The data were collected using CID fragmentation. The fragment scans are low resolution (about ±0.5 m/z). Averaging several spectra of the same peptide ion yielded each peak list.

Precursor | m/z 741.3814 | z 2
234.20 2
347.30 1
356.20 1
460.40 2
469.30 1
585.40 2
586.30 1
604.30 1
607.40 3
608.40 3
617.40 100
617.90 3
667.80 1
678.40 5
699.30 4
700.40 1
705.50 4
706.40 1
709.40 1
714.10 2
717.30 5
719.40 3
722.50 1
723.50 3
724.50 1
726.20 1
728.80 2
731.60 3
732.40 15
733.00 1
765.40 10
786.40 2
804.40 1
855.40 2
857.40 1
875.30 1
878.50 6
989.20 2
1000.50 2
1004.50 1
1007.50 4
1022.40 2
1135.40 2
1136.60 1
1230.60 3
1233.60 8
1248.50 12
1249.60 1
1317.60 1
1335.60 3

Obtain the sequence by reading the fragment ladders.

The neutral mass of the precursor (m/z 741.3814, 2+) is 1480.748 Da.

y ladder (C-terminus first), start = water + proton (19.018):
y2 234.20: +215.18 = a gap that may be K/Q + S, or N + T (this step gives no order)
y? 607.40: +373.20 = an unresolved gap
y? 678.40: +71.00 = A
y? 765.40: +87.00 = S
y? 878.50: +113.10 = L/I
y? 1007.50: +129.00 = E
y? 1233.60: +226.10 = a gap that may be E + P, or L/I + L/I (this step gives no order)
Remainder from the last y ion to MH+: 248.16 = a gap that may be F + T, or M(+15.99) + T (this step gives no order)

The b ions, taken from the N-terminus, build up from a proton (1.007):
b? 717.30: +716.29 = an unresolved gap
b? 1022.40: +305.10 = an unresolved gap
b? 1135.40: +113.00 = L/I
b? 1248.50: +113.10 = L/I
b? 1335.60: +87.10 = S
Last b ion to MH+ minus water: 128.14 = K/Q

Joining the ladders at b 1022.40 and y 607.40: 147.04 = a gap consistent with F, or M(+15.99)

From these steps alone: <gap 248.16><gap 226.10>ELSA<gap 147.04>LLS(K/Q). I and L are not distinguished.

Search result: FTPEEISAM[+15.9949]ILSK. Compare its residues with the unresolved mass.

- FT: calculated 248.116, observed 248.16
- PE: calculated 226.095, observed 226.10
- M[+15.9949]: calculated 147.035, observed 147.04
The peptide's calculated mass is 1480.748 Da.

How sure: 0.99
Peak labels:
y2 234.20
y5 607.40
y11^2+ 617.40
y6 678.40
b6-H2O 699.30
b6-H2O isotope 700.40
b6 717.30
prec-H2O^2+ 732.40
y7 765.40
y8 878.50
y9 1007.50
b9 1022.40
b10 1135.40
b11-H2O 1230.60
y11 1233.60
b11 1248.50
b11 isotope 1249.60
b12 1335.60